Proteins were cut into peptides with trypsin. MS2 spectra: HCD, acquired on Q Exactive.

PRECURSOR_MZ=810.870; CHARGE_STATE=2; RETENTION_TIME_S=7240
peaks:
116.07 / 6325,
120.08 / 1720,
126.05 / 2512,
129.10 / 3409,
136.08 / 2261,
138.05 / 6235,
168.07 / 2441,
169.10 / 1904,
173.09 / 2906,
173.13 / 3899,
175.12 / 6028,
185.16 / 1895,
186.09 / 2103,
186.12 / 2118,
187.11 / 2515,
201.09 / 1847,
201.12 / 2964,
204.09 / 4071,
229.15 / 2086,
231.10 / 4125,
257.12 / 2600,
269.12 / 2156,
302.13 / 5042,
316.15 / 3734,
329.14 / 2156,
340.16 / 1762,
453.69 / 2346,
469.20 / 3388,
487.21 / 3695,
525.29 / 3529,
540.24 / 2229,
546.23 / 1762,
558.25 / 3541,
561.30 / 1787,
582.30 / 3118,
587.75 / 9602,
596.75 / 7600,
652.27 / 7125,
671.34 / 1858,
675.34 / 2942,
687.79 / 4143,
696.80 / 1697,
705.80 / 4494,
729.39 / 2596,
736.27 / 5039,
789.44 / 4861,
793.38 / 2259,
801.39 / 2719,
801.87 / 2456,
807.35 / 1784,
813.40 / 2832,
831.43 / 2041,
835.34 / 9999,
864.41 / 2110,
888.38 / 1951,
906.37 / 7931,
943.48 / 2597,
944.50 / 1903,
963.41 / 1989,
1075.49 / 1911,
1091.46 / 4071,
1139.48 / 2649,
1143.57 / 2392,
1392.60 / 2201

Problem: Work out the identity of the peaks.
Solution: 116.07 y1 +P, 229.15 y2 +I, 173.09 b2 +TA, 736.27 b7, 835.34 b8 +V, 906.37 b9 +A, 963.41 b10 +G, 1091.46 b11 +Q, 1392.60 b14 +TEA, 888.38 b9-H2O, 807.35 a8, 801.87 prec-H2O²⁺, 257.12 int. AGQ, 302.13 int. TEA

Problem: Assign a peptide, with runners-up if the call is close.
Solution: {"TAC[+57.0215]QM[+15.9949]GAVAGQTEAIP": "very high, 99%"}

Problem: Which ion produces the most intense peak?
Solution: The m/z 835.34 peak is b8, meaning the first 8 residues (TACQMGAV), charge 1+.

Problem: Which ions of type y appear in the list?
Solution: y1 and y2.

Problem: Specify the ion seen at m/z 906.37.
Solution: m/z 906.37 is identified as b9, representing the first 9 residues (TACQMGAVA), charge 1+.